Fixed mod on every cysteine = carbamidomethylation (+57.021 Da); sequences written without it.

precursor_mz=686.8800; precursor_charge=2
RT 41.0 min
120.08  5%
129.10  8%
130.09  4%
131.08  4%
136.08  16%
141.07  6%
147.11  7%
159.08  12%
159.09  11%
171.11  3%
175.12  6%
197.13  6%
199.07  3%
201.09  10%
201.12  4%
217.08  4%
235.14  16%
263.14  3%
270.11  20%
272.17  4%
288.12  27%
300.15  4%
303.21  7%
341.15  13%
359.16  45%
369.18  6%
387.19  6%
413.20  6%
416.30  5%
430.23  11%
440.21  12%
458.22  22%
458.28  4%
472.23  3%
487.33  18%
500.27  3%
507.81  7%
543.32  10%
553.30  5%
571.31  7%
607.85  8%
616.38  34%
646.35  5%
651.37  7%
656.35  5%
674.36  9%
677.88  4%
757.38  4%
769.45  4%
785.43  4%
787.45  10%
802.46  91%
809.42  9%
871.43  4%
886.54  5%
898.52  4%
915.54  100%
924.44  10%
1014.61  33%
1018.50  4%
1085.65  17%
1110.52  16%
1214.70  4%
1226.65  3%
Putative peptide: ASEAVLWEALRK
Match probability: 0.99
Modified residues: none | Precursor error: -4.1 ppm | Measured neutral mass: 1371.745 Da
Fragment matches:
129.10 → y1-H2O
130.09 → y1-NH3
131.08 → a2
141.07 → b2-H2O
147.11 → y1
159.08 → b2
159.09 → W immonium
171.11 → internal AV
199.07 → internal SE-H2O
201.09 → internal EA
217.08 → internal SE
270.11 → b3-H2O
288.12 → b3
300.15 → internal EAV
303.21 → y2
341.15 → b4-H2O
359.16 → b4
387.19 → internal SEAV
430.23 → a5
440.21 → b5-H2O
458.22 → b5
458.28 → y7++
487.33 → y4
507.81 → y8++
543.32 → y9++
553.30 → b6-H2O
571.31 → b6
607.85 → y10++
616.38 → y5
651.37 → y11++
677.88 → precursor-H2O++
757.38 → b7
785.43 → y6-NH3
802.46 → y6
898.52 → y7-NH3
915.54 → y7
1014.61 → y8
1085.65 → y9
1214.70 → y10
1226.65 → b11

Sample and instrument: The sample was sourced from Homo sapiens. Protein cleavage by trypsin. Spectra were acquired by HCD fragmentation.